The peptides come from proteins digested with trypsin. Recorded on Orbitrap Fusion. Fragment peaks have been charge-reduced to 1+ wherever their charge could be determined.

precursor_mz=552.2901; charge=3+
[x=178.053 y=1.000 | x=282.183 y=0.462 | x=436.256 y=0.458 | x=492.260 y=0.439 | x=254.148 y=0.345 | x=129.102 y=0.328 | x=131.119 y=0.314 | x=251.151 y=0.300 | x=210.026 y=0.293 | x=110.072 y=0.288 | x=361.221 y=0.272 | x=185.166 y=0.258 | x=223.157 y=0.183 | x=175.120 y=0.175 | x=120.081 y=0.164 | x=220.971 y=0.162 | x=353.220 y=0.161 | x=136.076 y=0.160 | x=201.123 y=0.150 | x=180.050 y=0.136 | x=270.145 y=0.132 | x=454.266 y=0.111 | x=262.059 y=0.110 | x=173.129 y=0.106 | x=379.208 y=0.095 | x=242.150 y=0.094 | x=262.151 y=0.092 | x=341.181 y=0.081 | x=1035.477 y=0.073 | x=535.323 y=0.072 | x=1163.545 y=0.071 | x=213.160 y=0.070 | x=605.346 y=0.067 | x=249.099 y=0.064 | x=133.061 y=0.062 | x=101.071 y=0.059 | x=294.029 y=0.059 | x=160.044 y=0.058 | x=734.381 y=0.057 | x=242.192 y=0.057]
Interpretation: LQHLKEGDELMVSR [near certain]
Mods: none
Chemical formula: C70H119N21O23S
Calculated mass: 1653.8508 Da
Backbone bonds with an ion: 9 of 13
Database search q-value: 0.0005
Precursor neutral mass: 1653.848 Da
Annotated peaks:
[x=178.053 y=1.000 unassigned | x=282.183 y=0.462 unassigned | x=436.256 y=0.458 unassigned | x=492.260 y=0.439 y(4) | x=254.148 y=0.345 unassigned | x=129.102 y=0.328 unassigned | x=131.119 y=0.314 unassigned | x=251.151 y=0.300 unassigned | x=210.026 y=0.293 unassigned | x=110.072 y=0.288 imm. H | x=361.221 y=0.272 y(3) | x=185.166 y=0.258 unassigned | x=223.157 y=0.183 unassigned | x=175.120 y=0.175 y(1) | x=120.081 y=0.164 unassigned | x=220.971 y=0.162 unassigned | x=353.220 y=0.161 unassigned | x=136.076 y=0.160 unassigned | x=201.123 y=0.150 unassigned | x=180.050 y=0.136 unassigned | x=270.145 y=0.132 unassigned | x=454.266 y=0.111 unassigned | x=262.059 y=0.110 unassigned | x=173.129 y=0.106 unassigned | x=379.208 y=0.095 b(3) | x=242.150 y=0.094 b(2) | x=262.151 y=0.092 y(2) | x=341.181 y=0.081 unassigned | x=1035.477 y=0.073 y(9) | x=535.323 y=0.072 unassigned | x=1163.545 y=0.071 unassigned | x=213.160 y=0.070 unassigned | x=605.346 y=0.067 y(5) | x=249.099 y=0.064 unassigned | x=133.061 y=0.062 unassigned | x=101.071 y=0.059 imm. Q | x=294.029 y=0.059 unassigned | x=160.044 y=0.058 unassigned | x=734.381 y=0.057 y(6) | x=242.192 y=0.057 unassigned]